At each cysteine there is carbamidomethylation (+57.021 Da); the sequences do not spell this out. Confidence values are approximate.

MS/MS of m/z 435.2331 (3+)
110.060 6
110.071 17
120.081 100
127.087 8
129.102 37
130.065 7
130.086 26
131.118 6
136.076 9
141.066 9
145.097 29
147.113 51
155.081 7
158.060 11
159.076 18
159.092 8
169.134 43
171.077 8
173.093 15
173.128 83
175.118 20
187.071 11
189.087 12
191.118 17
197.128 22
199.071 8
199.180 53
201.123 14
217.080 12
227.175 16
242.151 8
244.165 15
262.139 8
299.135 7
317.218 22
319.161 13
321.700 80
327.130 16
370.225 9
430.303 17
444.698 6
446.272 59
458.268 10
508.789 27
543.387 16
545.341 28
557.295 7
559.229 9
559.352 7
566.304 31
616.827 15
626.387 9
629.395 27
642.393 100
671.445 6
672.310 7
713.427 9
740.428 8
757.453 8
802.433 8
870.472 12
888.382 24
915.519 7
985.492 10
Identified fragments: 147.113 (y1) | 262.139 (y2) | 319.161 (y3) | 802.433 (y7) | 915.519 (y8) | 458.268 (y8++) | 508.789 (y9++) | 566.304 (y10++) | 616.827 (y11++) | 173.093 (b2) | 129.102 (y1-H2O) | 130.086 (y1-NH3) | 557.295 (y10-H2O++) | 155.081 (b2-H2O) | 145.097 (a2)
Proposed peptide: ATDTLDRVLGDK
Match probability: 99%
Also possible: none found
Molecular formula: C54H94N16O21 | Explained intensity: 22% | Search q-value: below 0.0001 | Protein: Ribosome-releasing factor 2, mitochondrial (Gfm2, Q8R2Q4) | Position in protein: 573-584 | Protein's organism: Mus musculus | Measured neutral mass: 1302.677 Da

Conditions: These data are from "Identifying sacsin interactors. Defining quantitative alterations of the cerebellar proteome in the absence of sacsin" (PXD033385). The study covers Homo sapiens and Mus musculus. The sample: strain: C57BL/6; material: cerebellum; genotype: wild type; extract: whole tissue lysate (8 M urea); method: Orbitrap Exploris 480. The peptides come from proteins digested with trypsin. Acquired with HCD fragmentation.